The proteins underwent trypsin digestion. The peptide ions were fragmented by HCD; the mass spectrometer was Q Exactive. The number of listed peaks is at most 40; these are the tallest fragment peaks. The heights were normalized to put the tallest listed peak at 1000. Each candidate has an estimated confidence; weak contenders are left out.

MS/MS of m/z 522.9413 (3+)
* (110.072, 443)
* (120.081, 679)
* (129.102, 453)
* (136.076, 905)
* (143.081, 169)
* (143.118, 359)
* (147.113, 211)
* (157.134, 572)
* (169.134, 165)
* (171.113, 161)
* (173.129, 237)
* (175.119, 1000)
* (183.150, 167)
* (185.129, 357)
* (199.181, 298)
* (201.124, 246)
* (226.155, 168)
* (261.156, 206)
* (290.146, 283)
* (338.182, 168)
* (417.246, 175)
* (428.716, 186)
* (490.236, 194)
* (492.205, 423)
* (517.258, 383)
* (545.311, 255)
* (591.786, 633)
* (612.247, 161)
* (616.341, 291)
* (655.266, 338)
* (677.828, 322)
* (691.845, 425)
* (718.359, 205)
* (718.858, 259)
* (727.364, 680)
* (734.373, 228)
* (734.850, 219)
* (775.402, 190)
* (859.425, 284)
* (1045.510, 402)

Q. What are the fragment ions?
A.
  175.119 y1
  417.246 y3
  616.341 y5
  859.425 y7
  1045.510 y8
  591.786 y9^2
  691.845 y11^2
  727.364 y12^2
  185.129 b2
  718.359 y12-H2O^2
  157.134 a2
  517.258 parent-NH3^3
  173.129 int TV-CO
  201.124 int TV
  338.182 int TVH
  110.072 immonium H
  718.858 y12-H2O^2+i

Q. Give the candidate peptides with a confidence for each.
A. LATVHWNEAQLER (prob. 0.99)

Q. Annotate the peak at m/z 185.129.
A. m/z 185.129 is labelled b2, which refers to the first 2 residues (LA), charge 1+.

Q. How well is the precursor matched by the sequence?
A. m/z (calc) = 522.9390; error = +4.5 ppm.